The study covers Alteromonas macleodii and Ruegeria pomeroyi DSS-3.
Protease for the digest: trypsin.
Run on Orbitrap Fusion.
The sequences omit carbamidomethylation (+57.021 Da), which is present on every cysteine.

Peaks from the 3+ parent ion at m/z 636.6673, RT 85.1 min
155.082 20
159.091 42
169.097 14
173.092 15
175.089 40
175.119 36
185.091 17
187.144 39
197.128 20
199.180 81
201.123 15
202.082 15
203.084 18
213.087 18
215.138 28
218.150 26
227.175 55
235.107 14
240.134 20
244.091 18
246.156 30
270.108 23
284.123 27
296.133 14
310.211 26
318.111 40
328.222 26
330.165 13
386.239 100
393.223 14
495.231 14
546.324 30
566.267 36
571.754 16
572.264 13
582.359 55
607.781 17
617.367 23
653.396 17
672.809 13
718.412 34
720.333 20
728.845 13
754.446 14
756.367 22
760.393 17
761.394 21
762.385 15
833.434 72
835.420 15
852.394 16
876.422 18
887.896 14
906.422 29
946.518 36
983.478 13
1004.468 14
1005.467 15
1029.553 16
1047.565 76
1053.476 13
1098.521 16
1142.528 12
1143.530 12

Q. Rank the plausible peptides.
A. ASHAQAPGWFTTAPVPAAK
Confidence: very likely, 90%

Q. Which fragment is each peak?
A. 386.239 y4, 582.359 y6, 159.091 immonium W, 566.267 b6, 906.422 b9, 218.150 y2, 240.134 int PAA, 720.333 b8, 653.396 y7, 201.123 y2-NH3, 754.446 y8, 495.231 b5, 296.133 b3, 1053.476 b10